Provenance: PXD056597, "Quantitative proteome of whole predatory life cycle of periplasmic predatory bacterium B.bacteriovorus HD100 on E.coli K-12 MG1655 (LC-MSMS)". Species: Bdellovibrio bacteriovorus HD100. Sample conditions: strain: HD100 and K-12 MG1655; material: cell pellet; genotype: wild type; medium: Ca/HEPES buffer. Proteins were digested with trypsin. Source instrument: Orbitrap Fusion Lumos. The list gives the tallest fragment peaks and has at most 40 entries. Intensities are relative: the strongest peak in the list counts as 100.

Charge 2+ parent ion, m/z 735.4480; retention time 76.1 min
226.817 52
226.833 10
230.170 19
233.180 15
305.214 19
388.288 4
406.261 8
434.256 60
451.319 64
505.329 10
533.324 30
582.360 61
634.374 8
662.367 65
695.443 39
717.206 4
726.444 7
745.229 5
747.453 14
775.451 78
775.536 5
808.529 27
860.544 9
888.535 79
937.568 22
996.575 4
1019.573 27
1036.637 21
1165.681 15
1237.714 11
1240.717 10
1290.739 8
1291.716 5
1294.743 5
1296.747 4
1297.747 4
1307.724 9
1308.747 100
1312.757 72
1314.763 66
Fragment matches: 305.21: cleaved tag; 406.26: a1; 434.26: b1; 451.32: y1; 505.33: a2; 533.32: b2; 582.36: y2; 634.37: a3; 662.37: b3; 695.44: y3; 726.44: parent-H2O^2; 747.45: a4; 775.45: b4; 808.53: y4; 860.54: a5; 888.54: b5; 937.57: y5; 1019.57: b6; 1036.64: y6
Best match: [+304.2071]-EVELLMK[+304.2071] (0.99)
Modified residues: a TMTpro tag on the N-terminus and a TMTpro tag on K7
Formula: C54[13C]14H118N10[15N]4O18S
Calculated monoisotopic mass: 1468.8820 Da
Error: -0.4 ppm
Share of listed intensity explained: 60%
Bonds covered: 6 of 6
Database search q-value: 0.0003
Protein: UvrABC system protein A (uvrA, Q6MRC9)
Order taken from the database: none